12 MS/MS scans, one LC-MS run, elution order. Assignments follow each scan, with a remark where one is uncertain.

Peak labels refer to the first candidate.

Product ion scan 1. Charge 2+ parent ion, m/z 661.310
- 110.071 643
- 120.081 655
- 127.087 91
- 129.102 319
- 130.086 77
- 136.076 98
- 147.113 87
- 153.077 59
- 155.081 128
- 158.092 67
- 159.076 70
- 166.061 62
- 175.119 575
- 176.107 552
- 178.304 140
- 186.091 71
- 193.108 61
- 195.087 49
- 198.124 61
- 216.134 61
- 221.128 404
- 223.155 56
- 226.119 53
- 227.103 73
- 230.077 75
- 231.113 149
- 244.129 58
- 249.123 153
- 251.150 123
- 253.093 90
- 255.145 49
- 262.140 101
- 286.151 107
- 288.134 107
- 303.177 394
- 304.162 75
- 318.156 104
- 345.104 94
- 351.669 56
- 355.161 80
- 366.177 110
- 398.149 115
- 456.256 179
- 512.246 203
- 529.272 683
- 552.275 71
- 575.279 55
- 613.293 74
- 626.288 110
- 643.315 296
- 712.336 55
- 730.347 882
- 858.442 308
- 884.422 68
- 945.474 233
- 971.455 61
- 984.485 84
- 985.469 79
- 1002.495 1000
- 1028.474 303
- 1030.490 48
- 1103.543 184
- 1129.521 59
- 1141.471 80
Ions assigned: y1 +K at 147.113 | y2 +D at 262.140 | y5 +HDV at 613.293 | b2 +ND at 230.077 | b3 +D at 345.104 | y1-H2O at 129.102 | y1-NH3 at 130.086 | y2-H2O at 244.129 | immonium H at 110.071
Proposed sequence: NDDIHLHDVDK as its M+1 isotope [45%]
Precursor neutral mass: 1320.605 Da (M+1 peak)

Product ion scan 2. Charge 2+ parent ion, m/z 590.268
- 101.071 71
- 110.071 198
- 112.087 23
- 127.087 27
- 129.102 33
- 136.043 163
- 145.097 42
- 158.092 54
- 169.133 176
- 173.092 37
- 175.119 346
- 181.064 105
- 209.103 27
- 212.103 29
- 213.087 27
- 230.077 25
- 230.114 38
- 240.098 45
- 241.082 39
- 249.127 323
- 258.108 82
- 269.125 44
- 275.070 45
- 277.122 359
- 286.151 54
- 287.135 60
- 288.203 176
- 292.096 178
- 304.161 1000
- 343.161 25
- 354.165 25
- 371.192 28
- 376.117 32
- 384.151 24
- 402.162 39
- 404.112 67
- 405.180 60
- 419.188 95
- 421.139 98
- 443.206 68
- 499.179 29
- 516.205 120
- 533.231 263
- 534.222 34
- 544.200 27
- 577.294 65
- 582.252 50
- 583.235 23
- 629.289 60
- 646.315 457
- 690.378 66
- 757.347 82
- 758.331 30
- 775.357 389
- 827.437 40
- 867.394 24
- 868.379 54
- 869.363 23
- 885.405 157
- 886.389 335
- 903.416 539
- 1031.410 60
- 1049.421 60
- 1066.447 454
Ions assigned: y1 +R at 175.119 | y2 +E at 304.161 | y3 +D at 419.188 | y4 +N at 533.231 | y5 +L at 646.315 | y6 +E at 775.357 | y7 +Q at 903.416 | y8 +M[Dioxidation] at 1066.447 | b2 +LM[Dioxidation] at 277.122 | b3 +Q at 405.180 | b4 +E at 534.222 | y1-NH3 at 158.092 | y2-H2O at 286.151 | y2-NH3 at 287.135 | y3-NH3 at 402.162 | y6-H2O at 757.347 | y6-NH3 at 758.331 | y7-H2O at 885.405 | y7-NH3 at 886.389 | y7-H2O 2+ at 443.206 | y8-NH3 at 1049.421 | a2 at 249.127 | internal ND at 230.077 | internal QE-CO at 230.114 | internal QE-H2O at 240.098 | internal QE at 258.108 | internal M[Dioxidation]Q at 292.096 | internal LND at 343.161 | internal QEL at 371.192 | internal M[Dioxidation]QE at 421.139 | immonium Q at 101.071 | immonium R-NH3 at 112.087
Proposed sequence: LM[Dioxidation]QELNDER [90%]
Formula: C46H78N14O20S
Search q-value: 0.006
Precursor neutral mass: 1178.521 Da

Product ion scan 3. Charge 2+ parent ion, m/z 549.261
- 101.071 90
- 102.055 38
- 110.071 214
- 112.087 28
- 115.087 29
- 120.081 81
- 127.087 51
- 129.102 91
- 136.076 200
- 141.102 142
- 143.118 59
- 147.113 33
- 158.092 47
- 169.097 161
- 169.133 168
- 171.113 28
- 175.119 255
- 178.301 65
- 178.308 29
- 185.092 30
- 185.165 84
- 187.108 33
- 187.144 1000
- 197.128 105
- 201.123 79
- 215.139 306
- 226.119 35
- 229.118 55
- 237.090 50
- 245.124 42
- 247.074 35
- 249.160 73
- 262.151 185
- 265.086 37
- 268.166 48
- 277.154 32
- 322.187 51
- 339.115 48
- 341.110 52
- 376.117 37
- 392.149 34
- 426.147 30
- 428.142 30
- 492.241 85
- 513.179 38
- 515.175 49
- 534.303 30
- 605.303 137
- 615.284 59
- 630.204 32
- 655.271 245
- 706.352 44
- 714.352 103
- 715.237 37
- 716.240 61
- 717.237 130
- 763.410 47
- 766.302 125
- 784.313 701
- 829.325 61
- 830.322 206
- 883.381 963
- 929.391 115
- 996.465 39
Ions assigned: y1 +R at 175.119 | y2 +S at 262.151 | y4 +TE at 492.241 | y5 +M[Dioxidation] at 655.271 | y6 +E at 784.313 | y7 +V at 883.381 | y8 +L at 996.465 | b2 +TL at 215.139 | y1-NH3 at 158.092 | y2-NH3 at 245.124 | y6-H2O at 766.302 | b2-H2O at 197.128 | a2 at 187.144 | internal VE-CO at 201.123 | internal VE at 229.118 | internal M[Dioxidation]T-CO at 237.090 | internal M[Dioxidation]T-H2O at 247.074 | internal M[Dioxidation]T at 265.086 | internal VEM[Dioxidation] at 392.149 | immonium E at 102.055 | immonium R-NH3 at 112.087
Proposed sequence: TLVEM[Dioxidation]TESR [90%]
Formula: C43H76N12O19S
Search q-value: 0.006
Precursor neutral mass: 1096.507 Da

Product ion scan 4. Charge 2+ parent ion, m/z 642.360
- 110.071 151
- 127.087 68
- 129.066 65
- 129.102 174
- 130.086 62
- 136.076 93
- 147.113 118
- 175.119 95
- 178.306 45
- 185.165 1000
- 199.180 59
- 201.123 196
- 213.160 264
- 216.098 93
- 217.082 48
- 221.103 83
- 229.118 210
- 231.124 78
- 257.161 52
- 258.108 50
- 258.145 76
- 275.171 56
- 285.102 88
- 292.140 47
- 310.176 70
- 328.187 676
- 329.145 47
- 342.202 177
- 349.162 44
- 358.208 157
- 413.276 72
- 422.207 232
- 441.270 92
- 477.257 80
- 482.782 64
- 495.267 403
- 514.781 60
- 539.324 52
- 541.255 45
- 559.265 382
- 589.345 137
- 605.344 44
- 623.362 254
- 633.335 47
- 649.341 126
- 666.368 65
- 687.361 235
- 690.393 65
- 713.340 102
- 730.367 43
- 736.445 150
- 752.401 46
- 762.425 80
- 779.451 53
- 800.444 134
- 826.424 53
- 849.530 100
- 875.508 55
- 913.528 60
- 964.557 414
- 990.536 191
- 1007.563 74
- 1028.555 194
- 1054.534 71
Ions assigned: y1 +K at 147.113 | y2 +Q at 275.171 | y3 +M[Oxidation] at 422.207 | y4 +H at 559.265 | y5 +K[Carbamyl] at 730.367 | b2 +VI at 213.160 | b3 +D at 328.187 | b4 +L at 441.270 | y1-H2O at 129.102 | y1-NH3 at 130.086 | y2-H2O at 257.161 | y2-NH3 at 258.145 | y3-CH4SO at 358.208 | y4-CH4SO at 495.267 | y4-H2O at 541.255 | y5-CH4SO at 666.368 | y5-NH3 at 713.340 | y6-CH4SO at 779.451 | y6-NH3 at 826.424 | y8-CH4SO at 1007.563 | y8-NH3 at 1054.534 | b3-H2O at 310.176 | a2 at 185.165 | a4 at 413.276 | internal IDL at 342.202 | immonium H at 110.071
Proposed sequence: VIDLIK[Carbamyl]HM[Oxidation]QK [75%] / [Carbamyl]-VIDLIKHM[Oxidation]QK [10%]
The site of the modification is ambiguous.
Precursor neutral mass: 1282.705 Da

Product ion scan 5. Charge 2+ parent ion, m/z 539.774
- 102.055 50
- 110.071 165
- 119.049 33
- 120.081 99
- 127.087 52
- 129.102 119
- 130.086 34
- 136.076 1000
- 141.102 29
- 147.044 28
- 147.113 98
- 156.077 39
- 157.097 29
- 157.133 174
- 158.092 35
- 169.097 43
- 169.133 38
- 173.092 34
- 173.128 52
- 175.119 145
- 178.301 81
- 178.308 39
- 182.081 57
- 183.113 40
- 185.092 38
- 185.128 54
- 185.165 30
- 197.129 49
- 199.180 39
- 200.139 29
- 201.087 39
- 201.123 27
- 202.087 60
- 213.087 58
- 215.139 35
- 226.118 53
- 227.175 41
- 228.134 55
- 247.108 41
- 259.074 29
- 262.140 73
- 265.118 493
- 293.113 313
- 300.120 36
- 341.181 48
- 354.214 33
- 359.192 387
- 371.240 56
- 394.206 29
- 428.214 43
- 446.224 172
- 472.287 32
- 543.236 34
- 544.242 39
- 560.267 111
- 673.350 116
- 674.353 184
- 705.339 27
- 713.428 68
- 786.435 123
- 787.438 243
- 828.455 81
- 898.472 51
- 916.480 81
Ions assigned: y1 +K at 147.113 | y2 +D at 262.140 | y3 +P at 359.192 | y4 +S at 446.224 | y5 +N at 560.267 | y6 +L at 673.350 | y7 +I at 786.435 | b2 +YE at 293.113 | y1-H2O at 129.102 | y1-NH3 at 130.086 | y3-H2O at 341.181 | y4-H2O at 428.214 | y5-NH3 at 543.236 | a2 at 265.118 | internal SP-CO at 157.097 | internal SP at 185.092 | internal IL-CO at 199.180 | internal LN-CO at 200.139 | internal PD at 213.087 | internal IL at 227.175 | internal LN at 228.134 | internal SPD at 300.120 | immonium E at 102.055 | immonium Y at 136.076
Proposed sequence: YEILNSPDK [99%]
Formula: C48H75N11O17
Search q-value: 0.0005
Precursor neutral mass: 1077.533 Da

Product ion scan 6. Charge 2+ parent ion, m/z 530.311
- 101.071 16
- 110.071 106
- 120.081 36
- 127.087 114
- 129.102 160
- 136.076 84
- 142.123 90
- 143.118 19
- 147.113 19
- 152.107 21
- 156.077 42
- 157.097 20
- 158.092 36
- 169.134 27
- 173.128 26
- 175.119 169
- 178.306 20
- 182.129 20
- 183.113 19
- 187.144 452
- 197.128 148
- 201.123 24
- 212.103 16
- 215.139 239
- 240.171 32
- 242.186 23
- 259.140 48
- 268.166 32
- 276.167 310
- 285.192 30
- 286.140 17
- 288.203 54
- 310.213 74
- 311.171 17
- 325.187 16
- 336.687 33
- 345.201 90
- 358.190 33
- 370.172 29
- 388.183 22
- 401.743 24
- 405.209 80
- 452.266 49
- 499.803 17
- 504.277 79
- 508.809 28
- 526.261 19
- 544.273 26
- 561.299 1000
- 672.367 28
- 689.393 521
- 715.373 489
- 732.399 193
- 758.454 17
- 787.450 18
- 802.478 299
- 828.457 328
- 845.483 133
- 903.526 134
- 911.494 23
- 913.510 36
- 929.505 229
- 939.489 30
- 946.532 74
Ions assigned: no assignments
Proposed sequence: no confident match
Precursor neutral mass: 1058.607 Da

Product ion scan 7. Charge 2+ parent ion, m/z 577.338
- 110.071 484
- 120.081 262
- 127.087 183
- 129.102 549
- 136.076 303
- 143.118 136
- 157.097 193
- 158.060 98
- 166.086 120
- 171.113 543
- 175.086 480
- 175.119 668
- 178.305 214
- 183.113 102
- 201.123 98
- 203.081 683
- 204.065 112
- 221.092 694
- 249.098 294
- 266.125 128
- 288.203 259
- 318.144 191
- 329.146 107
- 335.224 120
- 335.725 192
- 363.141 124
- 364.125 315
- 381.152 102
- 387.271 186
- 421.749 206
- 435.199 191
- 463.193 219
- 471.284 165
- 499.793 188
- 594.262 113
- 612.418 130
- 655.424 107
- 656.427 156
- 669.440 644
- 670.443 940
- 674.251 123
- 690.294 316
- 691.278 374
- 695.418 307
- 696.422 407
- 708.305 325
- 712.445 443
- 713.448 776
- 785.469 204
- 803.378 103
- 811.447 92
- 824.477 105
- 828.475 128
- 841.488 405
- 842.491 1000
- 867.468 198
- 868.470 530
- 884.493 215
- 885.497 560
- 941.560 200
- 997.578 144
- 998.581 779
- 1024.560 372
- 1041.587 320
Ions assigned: y1 +R at 175.119 | y2 +I at 288.203 | y3 +V at 387.271 | y5 +PK at 612.418 | y6 +G at 669.440 | y6 2+ at 335.224 | y8 +GD at 841.488 | y10 +GV at 997.578 | b1 +[Carbamyl]-I at 157.097 | a1 at 129.102
Proposed sequence: [Carbamyl]-IGVGDGPKVIR [45%] / IGVGDGPK[Carbamyl]VIR [40%]
The site of the modification is ambiguous.
Precursor neutral mass: 1152.661 Da

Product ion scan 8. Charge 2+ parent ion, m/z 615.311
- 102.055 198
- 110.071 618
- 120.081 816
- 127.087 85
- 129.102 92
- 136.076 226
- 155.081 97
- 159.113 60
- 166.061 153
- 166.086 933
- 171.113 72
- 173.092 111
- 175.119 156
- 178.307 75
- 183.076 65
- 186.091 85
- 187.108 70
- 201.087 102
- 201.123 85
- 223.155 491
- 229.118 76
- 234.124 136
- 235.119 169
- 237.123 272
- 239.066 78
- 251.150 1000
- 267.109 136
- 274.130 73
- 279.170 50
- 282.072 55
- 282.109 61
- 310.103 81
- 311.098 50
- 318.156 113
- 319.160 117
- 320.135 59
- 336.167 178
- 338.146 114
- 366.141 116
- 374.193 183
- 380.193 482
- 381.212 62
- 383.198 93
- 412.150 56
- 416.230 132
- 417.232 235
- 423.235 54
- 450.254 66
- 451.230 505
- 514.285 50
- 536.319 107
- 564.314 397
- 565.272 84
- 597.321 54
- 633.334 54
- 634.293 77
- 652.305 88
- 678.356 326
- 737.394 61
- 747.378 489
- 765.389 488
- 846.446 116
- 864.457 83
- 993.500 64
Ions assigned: y1 +F at 166.086 | y2 +A at 237.123 | b2 +IH at 251.150 | b3 +E at 380.193 | b4 +A at 451.230 | b5 +L at 564.314 | b6 +N at 678.356 | b7 +S at 765.389 | b7 2+ at 383.198 | b8 +V at 864.457 | b9 +E at 993.500 | b7-H2O at 747.378 | b7-H2O 2+ at 374.193 | b8-H2O at 846.446 | a2 at 223.155 | a4 at 423.235 | a5 at 536.319 | a7 at 737.394 | internal SV-CO at 159.113 | internal EA-CO at 173.092 | internal EA-H2O at 183.076 | internal SV at 187.108 | internal EA at 201.087 | internal VE-CO at 201.123 | internal VE at 229.118 | internal HE at 267.109 | internal HEA-H2O at 320.135 | internal HEA at 338.146 | immonium E at 102.055 | immonium H at 110.071 | immonium F at 120.081
Proposed sequence: IHEALNSVEAF [99%]
Formula: C55H84N14O18
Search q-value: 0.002
Precursor neutral mass: 1228.607 Da

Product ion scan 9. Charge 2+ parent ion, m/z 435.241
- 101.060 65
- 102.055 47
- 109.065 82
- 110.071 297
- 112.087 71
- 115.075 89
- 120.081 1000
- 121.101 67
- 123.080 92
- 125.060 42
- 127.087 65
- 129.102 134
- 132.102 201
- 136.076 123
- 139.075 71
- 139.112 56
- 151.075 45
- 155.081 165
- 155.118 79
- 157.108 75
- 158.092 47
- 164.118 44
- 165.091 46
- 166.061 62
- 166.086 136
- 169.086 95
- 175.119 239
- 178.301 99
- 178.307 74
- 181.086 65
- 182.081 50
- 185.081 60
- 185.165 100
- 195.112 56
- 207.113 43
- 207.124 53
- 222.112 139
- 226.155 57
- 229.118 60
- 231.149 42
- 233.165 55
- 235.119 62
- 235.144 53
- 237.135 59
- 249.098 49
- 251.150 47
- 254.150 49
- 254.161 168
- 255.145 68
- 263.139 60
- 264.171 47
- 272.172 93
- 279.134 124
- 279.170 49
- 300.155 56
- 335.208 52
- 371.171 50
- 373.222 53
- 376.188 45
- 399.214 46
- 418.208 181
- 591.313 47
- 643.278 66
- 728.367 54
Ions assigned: no assignments
Proposed sequence: none found
Precursor neutral mass: 868.467 Da

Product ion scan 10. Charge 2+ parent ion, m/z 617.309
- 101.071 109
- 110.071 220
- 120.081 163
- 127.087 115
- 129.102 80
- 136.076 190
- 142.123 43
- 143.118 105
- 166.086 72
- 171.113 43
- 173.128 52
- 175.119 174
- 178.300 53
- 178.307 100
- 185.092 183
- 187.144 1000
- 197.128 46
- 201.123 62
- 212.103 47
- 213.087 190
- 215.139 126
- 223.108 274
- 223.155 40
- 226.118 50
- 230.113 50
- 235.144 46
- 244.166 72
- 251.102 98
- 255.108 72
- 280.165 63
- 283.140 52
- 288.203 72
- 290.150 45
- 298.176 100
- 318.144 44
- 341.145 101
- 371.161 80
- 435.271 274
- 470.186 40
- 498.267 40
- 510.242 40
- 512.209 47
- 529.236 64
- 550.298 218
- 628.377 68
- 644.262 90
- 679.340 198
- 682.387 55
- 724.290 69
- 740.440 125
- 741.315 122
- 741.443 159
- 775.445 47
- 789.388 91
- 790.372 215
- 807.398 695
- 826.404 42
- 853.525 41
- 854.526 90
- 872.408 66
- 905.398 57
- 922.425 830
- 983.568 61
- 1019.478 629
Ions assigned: y1 +F at 166.086 | y3 +RI at 435.271 | y4 +D at 550.298 | y5 +E at 679.340 | y6 +Q at 807.398 | y7 +D at 922.425 | y8 +P at 1019.478 | y8 2+ at 510.242 | b2 +TL at 215.139 | y6-H2O at 789.388 | y6-NH3 at 790.372 | y7-NH3 at 905.398 | b2-H2O at 197.128 | a2 at 187.144 | internal PD-CO at 185.092 | internal PD at 213.087 | internal PDQ at 341.145 | internal PDQE at 470.186 | internal QEDR at 529.236 | internal PDQEDR at 741.315 | immonium Q at 101.071 | immonium F at 120.081
Proposed sequence: TLPDQEDRIF [99%]
Formula: C54H84N14O19
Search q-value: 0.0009
Precursor neutral mass: 1232.603 Da

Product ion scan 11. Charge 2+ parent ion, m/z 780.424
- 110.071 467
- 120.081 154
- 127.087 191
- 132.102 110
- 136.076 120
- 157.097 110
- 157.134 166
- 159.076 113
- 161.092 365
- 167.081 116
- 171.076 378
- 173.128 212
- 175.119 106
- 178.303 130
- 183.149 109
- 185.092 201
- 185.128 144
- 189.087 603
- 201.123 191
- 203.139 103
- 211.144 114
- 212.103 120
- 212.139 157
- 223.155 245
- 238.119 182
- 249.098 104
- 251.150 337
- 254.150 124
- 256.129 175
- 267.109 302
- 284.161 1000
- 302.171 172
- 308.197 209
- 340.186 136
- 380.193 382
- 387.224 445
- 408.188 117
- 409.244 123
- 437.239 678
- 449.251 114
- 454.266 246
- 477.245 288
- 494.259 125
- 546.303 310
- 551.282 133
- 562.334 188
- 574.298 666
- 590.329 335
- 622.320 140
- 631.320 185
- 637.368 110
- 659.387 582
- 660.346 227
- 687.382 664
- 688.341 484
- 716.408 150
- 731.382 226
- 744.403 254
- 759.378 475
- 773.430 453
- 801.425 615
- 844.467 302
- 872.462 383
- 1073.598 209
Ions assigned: y1 +L at 132.102 | y2 +A at 203.139 | y4 +PS at 387.224 | y6 +HL at 637.368 | y10 at 1073.598 | b2 +TS at 189.087 | b3 +L at 302.171 | y2-H2O at 185.128 | b2-H2O at 171.076 | b3-H2O at 284.161 | a2 at 161.092 | internal GGP at 212.103 | internal PSA-H2O at 238.119 | internal PSA at 256.129 | internal PPL at 308.197 | internal PLE at 340.186 | internal LEH at 380.193 | internal PPLE at 437.239 | internal PLEH at 477.245 | internal PPLEH at 574.298 | internal PLEHL at 590.329 | internal PPLEHL at 687.382 | immonium H at 110.071
Proposed sequence: TSLAGGPPLEHLPSAL [85%]
Formula: C70H114N18O22
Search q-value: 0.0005
Precursor neutral mass: 1558.833 Da

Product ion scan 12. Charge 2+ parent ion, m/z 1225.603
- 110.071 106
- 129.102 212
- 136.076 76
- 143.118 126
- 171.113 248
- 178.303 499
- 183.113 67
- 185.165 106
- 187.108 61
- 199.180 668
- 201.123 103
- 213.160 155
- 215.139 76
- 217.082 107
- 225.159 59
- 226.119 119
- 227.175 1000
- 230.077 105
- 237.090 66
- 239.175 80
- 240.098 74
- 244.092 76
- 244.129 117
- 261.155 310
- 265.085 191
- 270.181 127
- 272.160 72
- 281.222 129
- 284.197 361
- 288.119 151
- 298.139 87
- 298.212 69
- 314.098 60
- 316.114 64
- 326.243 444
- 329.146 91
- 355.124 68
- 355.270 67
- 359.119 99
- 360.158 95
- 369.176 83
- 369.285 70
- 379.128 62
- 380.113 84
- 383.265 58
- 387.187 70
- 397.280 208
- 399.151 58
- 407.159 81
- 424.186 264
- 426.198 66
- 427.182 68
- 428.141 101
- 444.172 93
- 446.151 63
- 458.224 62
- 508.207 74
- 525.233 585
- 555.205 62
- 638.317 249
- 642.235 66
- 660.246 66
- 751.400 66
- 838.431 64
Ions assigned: y2 +NK at 261.155 | y3 +M[Dioxidation] at 424.186 | y4 +T at 525.233 | y5 +I at 638.317 | y6 +I at 751.400 | y7 +S at 838.431 | b2 +LL at 227.175 | b3 +V at 326.243 | b4 +A at 397.280 | y1-H2O at 129.102 | y2-NH3 at 244.129 | y3-NH3 at 407.159 | y4-NH3 at 508.207 | a2 at 199.180 | a4 at 369.285 | internal VA-CO at 143.118 | internal VA at 171.113 | internal VT-H2O at 183.113 | internal LV-CO at 185.165 | internal VT at 201.123 | internal LV at 213.160 | internal IT at 215.139 | internal TD at 217.082 | internal ND at 230.077 | internal TM[Dioxidation]-CO at 237.090 | internal QD at 244.092 | internal TM[Dioxidation] at 265.085 | internal VAV at 270.181 | internal AVT at 272.160 | internal LVA at 284.197 | internal TDA at 288.119 | internal DAE at 316.114 | internal AEQ at 329.146 | internal NDE at 359.119 | internal TM[Dioxidation]N at 379.128 | internal LVAV at 383.265 | internal AVTD at 387.187 | internal DAEQ at 444.172 | internal NDES at 446.151
Proposed sequence: LLVAVTDAEQDVNDESIITM[Dioxidation]NK [40%]
Precursor neutral mass: 2449.191 Da

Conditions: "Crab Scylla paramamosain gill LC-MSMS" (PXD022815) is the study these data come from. The biological material was derived from Scylla paramamosain. Enzyme: trypsin. The peptide ions were fragmented by HCD; the mass spectrometer was Orbitrap Fusion Lumos.